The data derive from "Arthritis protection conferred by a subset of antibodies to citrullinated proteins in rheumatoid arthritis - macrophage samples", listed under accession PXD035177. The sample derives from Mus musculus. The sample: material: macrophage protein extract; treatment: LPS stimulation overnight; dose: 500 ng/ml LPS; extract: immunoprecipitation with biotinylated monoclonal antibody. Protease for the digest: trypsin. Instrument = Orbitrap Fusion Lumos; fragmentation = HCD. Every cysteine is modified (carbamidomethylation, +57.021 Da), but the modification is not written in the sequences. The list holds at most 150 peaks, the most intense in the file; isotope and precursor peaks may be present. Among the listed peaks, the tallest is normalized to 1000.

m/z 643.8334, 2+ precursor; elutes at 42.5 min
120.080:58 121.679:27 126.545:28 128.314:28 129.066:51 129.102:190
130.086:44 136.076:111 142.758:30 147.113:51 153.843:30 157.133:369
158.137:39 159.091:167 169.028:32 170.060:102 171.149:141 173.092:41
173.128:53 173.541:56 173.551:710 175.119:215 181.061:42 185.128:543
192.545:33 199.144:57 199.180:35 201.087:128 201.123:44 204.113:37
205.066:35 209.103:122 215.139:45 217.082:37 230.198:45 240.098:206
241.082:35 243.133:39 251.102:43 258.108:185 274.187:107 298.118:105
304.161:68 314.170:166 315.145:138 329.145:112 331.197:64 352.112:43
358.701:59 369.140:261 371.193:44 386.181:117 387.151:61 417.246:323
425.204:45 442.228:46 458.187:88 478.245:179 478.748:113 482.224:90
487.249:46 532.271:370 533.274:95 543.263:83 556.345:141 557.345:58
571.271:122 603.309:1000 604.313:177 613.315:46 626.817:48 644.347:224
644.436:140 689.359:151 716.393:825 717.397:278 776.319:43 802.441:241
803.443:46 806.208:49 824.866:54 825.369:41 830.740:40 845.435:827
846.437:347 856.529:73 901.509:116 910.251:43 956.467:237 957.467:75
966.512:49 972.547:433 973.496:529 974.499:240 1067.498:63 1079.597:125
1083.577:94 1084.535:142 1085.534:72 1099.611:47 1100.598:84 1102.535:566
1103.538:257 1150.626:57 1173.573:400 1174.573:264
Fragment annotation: 175.119 y1, 304.161 y2, 417.246 y3, 532.271 y4, 603.309 y5, 716.393 y6, 358.701 y6^2, 845.435 y7, 973.496 y8, 487.249 y8^2, 1102.535 y9, 1173.573 y10, 185.128 b2, 314.170 b3, 442.228 b4, 571.271 b5, 956.467 y8-17, 478.245 y8-18^2, 1084.535 y9-18, 543.263 y9-17^2, 425.204 b4-17, 157.133 a2, 173.092 internal-AE-28, 201.087 internal-AE, 215.139 internal-EL-28, 240.098 internal-EQ-18, 243.133 internal-EL, 258.108 internal-EQ, 329.145 internal-AEQ, 369.140 internal-EQE-18, 371.193 internal-QEL, 387.151 internal-EQE, 458.187 internal-AEQE, 158.137 a2 isotope, 478.748 y8-18^2 isotope, 533.274 y4 isotope, 604.313 y5 isotope, 717.397 y6 isotope, 846.437 y7 isotope, 957.467 y8-17 isotope, 974.499 y8 isotope, 1085.534 y9-18 isotope, 1103.538 y9 isotope, 1174.573 y10 isotope
Call: IAEQELADLER (confidence 99%)
Modifications: none
Intensity explained: 65%
Source protein: Epithelial-stromal interaction protein 1 (Epsti1, Q8VDI1)
Location: 80-90
Species: Mus musculus
Measured neutral mass: 1285.652 Da
Residues whose order the peaks leave open: none